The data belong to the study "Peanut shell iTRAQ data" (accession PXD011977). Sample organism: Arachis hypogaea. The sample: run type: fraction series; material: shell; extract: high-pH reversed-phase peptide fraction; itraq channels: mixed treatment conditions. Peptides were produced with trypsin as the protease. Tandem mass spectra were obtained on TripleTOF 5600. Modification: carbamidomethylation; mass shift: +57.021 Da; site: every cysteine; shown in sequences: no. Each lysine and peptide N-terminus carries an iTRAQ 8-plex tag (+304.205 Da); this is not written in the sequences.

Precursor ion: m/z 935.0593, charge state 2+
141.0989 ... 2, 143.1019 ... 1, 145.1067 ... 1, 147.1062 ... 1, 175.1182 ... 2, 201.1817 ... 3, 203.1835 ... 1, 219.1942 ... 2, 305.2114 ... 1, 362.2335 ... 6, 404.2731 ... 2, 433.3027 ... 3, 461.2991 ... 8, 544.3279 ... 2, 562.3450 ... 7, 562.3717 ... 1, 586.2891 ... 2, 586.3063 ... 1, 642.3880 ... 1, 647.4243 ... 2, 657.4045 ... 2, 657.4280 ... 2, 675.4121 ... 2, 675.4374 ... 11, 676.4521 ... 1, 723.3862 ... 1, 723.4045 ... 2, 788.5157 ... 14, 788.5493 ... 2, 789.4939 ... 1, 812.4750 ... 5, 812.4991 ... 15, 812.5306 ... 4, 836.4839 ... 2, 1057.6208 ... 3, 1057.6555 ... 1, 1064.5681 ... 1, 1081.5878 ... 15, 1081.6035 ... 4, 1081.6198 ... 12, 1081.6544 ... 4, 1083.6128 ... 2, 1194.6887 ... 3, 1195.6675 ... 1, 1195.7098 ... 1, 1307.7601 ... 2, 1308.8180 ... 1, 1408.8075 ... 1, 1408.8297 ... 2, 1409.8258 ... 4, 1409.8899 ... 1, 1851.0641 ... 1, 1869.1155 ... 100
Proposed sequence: GVTLIPGDGIGPLVTR
Match confidence: secure
Mods: only the fixed ones
Formula: C77[13C]7H145N22[15N]O24
Precursor error: +0.1 ppm
Intensity explained: 67%
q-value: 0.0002
Observed mass: 1868.104 Da
Explained peaks:
175.12 y1
305.21 intact tag
362.23 b1
433.30 a2
461.30 b2
562.35 b3
642.39 y6
657.43 b4-H2O
675.44 b4
788.52 b5
812.50 y8
1057.62 b8
1064.57 y11-NH3
1081.60 y11
1194.69 y12
1307.76 y13
1408.81 y14
1869.12 p